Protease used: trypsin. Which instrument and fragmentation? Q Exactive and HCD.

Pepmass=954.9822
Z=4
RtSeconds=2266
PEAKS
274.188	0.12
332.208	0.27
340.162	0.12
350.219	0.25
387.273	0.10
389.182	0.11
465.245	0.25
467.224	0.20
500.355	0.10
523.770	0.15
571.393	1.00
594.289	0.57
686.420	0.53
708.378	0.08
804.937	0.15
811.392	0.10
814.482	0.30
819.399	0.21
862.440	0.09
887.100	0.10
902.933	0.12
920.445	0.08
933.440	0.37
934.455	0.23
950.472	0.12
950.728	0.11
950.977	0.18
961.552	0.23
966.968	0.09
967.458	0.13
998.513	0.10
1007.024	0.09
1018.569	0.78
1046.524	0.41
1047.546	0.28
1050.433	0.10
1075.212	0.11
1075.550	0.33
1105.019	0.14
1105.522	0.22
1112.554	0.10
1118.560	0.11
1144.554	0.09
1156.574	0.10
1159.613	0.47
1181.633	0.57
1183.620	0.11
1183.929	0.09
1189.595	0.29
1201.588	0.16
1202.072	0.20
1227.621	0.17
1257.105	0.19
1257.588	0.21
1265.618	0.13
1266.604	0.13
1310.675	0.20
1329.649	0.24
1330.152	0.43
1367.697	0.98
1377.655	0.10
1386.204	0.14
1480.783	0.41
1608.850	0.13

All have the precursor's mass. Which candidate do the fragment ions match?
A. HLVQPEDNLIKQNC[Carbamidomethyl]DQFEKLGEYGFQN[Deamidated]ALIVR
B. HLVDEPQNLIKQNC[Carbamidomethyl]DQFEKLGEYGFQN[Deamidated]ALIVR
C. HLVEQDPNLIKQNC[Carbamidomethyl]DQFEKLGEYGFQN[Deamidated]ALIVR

Answer: B

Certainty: 0.99
Fragment annotation: 274.188 [y2], 332.208 [b3-H2O], 340.162 [int(PQN)], 350.219 [b3], 387.273 [y3], 465.245 [b4], 467.224 [b8²⁺], 500.355 [y4], 523.770 [b9²⁺], 571.393 [y5], 594.289 [b5], 686.420 [y6], 708.378 [b12²⁺], 804.937 [y14²⁺], 814.482 [y7], 819.399 [b7], 902.933 [b15²⁺], 933.440 [b8], 950.472 [p-H2O⁴⁺], 950.728 [p-NH3⁴⁺], 950.977 [p-NH3⁴⁺ isotope], 961.552 [y8], 966.968 [b16²⁺], 998.513 [y17-NH3²⁺], 1007.024 [y17²⁺], 1018.569 [y9], 1046.524 [b9], 1075.212 [y27³⁺], 1075.550 [y27³⁺ isotope], 1105.019 [b18²⁺], 1105.522 [b18²⁺ isotope], 1144.554 [y19²⁺], 1156.574 [y29³⁺], 1159.613 [b10], 1181.633 [y10], 1189.595 [y30³⁺], 1201.588 [y20²⁺], 1257.105 [y21-NH3²⁺], 1265.618 [y21²⁺], 1310.675 [y11], 1329.649 [y22²⁺], 1330.152 [y22²⁺ isotope], 1367.697 [y12], 1386.204 [y23²⁺], 1480.783 [y13]